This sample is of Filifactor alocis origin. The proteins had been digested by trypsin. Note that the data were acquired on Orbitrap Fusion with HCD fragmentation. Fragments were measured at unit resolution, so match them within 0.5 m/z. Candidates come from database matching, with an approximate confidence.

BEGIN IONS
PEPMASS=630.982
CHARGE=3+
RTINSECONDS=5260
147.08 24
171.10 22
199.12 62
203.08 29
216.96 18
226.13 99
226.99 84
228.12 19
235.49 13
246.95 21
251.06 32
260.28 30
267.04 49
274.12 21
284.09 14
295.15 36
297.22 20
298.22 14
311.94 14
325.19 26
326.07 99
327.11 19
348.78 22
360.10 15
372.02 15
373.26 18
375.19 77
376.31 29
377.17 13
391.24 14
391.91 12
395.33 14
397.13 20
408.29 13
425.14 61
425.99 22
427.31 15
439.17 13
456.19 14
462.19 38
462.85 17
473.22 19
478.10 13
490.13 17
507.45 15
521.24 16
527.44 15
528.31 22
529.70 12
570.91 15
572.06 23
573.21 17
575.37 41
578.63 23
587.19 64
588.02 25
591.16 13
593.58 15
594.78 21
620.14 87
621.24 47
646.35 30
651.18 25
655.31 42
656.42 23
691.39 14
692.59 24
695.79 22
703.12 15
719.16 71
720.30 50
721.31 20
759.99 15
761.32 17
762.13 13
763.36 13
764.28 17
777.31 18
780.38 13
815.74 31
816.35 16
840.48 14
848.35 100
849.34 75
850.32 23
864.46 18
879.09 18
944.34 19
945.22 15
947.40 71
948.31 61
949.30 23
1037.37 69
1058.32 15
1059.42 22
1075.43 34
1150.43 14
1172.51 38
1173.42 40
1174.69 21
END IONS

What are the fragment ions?
y1	147.08
y3	375.19
y4	462.19
y5	575.37
y6	646.35
y7	761.32
y8	848.35
y8(2+)	425.14
y9	947.40
y10	1075.43
y11	1172.51
y11(2+)	587.19
b2	295.15
b4	521.24
b5	620.14
b6	719.16
b7	816.35
b8	944.34
a2	267.04
b5+i	621.24

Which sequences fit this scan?
M[Oxidation]FPEVVPQVSDALSPMK [99%]

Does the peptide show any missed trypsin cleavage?
No missed sites.

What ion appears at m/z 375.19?
The ion at m/z 375.19 is y3, corresponding to the last 3 residues (PMK), charge 1+.

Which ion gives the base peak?
m/z 848.35 is identified as y8, representing the last 8 residues (SDALSPMK), charge 1+.